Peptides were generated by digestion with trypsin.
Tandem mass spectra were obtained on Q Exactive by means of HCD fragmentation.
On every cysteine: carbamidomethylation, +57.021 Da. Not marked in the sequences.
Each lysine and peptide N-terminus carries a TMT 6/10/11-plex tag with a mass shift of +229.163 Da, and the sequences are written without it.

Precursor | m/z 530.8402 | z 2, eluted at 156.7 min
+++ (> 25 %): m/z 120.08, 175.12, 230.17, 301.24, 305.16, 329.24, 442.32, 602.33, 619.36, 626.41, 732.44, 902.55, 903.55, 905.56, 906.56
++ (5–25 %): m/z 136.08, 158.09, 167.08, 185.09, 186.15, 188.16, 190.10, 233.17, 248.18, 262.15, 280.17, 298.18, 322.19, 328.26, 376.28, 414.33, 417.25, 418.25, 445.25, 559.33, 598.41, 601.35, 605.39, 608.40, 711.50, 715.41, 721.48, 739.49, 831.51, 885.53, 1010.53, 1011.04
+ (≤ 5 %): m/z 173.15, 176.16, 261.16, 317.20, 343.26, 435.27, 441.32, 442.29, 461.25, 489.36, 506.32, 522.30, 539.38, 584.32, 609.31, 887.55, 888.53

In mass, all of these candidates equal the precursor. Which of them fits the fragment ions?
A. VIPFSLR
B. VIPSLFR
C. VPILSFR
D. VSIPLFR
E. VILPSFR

It is B, VIPSLFR. The counts of b and y ions that match are 7 for A, 11 for B, 7 for C, 7 for D and 7 for E.

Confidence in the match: 0.99
Explained peaks: 175.12 (y1), 322.19 (y2), 435.27 (y3), 522.30 (y4), 619.36 (y5), 732.44 (y6), 329.24 (b1), 442.32 (b2), 539.38 (b3), 626.41 (b4), 739.49 (b5), 158.09 (y1-NH3), 305.16 (y2-NH3), 418.25 (y3-NH3), 601.35 (y5-H2O), 602.33 (y5-NH3), 715.41 (y6-NH3), 608.40 (b4-H2O), 721.48 (b5-H2O), 301.24 (a1), 414.33 (a2), 598.41 (a4), 711.50 (a5), 167.08 (internal PS-H2O), 185.09 (internal PS), 233.17 (internal LF-CO), 261.16 (internal LF), 280.17 (internal IPS-H2O), 298.18 (internal IPS), 445.25 (internal PSLF), 120.08 (immonium F), 230.17 (cleaved tag)